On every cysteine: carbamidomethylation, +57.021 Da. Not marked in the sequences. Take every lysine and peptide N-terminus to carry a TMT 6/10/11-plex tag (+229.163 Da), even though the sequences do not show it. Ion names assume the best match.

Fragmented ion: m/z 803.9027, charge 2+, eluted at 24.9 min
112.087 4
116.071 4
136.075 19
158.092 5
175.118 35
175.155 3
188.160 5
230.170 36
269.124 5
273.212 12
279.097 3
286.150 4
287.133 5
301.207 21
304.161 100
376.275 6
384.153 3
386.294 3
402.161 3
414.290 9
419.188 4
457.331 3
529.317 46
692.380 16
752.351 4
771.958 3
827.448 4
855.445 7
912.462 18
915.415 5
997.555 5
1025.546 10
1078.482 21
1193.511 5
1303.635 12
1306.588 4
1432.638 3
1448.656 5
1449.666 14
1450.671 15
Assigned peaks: 112.087 immonium R-NH3, 136.075 immonium Y, 158.092 y1-NH3, 175.118 y1, 230.170 tag ion, 273.212 a1, 279.097 internal-DY, 286.150 y2-H2O, 287.133 y2-NH3, 301.207 b1, 304.161 y2, 384.153 internal-YYG, 386.294 a2, 402.161 y3-NH3, 414.290 b2, 419.188 y3, 529.317 b3, 692.380 b4, 752.351 y6, 827.448 a5, 855.445 b5, 912.462 b6, 915.415 y7, 997.555 a7, 1025.546 b7, 1078.482 y8, 1193.511 y9, 1303.635 b9, 1306.588 y10
Sequence: ALDYYGLYDER 0.99
Modified residues: only the fixed ones; Elemental formula: C71[13C]4H108N15[15N]O23; Calculated monoisotopic mass: 1605.7878 Da; Error: +1.9 ppm; Matched intensity: 87%; Backbone bonds with an ion: 10 of 10; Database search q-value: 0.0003; Organism: Gallus gallus; Measured neutral mass: 1605.791 Da; Residues the ladder does not order: none

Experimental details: The sample analysed here came from Gallus gallus. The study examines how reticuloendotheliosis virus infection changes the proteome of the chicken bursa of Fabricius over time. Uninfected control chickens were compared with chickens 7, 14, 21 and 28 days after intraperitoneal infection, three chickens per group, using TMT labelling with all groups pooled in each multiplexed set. Recorded for this sample: strain: specific-pathogen-free chicken; material: bursa of Fabricius; fraction: 5. The enzyme used for digestion was trypsin. The measurements used Q Exactive Plus as the mass spectrometer and HCD for fragmentation.